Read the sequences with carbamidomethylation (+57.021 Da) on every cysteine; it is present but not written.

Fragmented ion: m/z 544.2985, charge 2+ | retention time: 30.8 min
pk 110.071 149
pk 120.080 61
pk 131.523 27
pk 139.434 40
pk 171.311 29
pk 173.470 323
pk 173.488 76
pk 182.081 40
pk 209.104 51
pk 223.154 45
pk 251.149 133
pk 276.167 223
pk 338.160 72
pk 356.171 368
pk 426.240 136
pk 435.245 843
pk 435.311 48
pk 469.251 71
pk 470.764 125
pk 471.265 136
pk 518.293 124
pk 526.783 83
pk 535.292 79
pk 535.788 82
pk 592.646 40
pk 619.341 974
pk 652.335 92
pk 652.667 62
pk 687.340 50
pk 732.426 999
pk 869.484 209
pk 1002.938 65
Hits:
- FAHLTLETR, 0.99
Error: +0.2 ppm | Bond coverage: 6 of 8 | Protein: DNA-directed RNA polymerase subunit (rpa12, B6K5Y0)
Peaks accounted for: y6 = 732.43, y5 = 619.34, y7(2+) = 435.25, b3 = 356.17, y2 = 276.17, y7 = 869.48, imm. H = 110.07, y7-18(2+) = 426.24, y8(2+) M+1 = 471.27, internal HL = 251.15, y8(2+) = 470.76, y4 = 518.29, precursor-17(2+) = 535.79, precursor-18(2+) = 535.29, b3-18 = 338.16, b4 = 469.25, imm. F = 120.08, internal AH = 209.10, internal HL-28 = 223.15

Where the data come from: In terms of species, the sample is from Schizosaccharomyces japonicus. Experimental condition: material: vegetative cells; genotype: Pab2-TurboID fusion; treatment: bait: Pab2-TurboID proximity labeling; extract: streptavidin enrichment of biotinylated proteins. Protein digestion was performed with trypsin. Mass spectrometer Orbitrap Fusion, fragmentation HCD.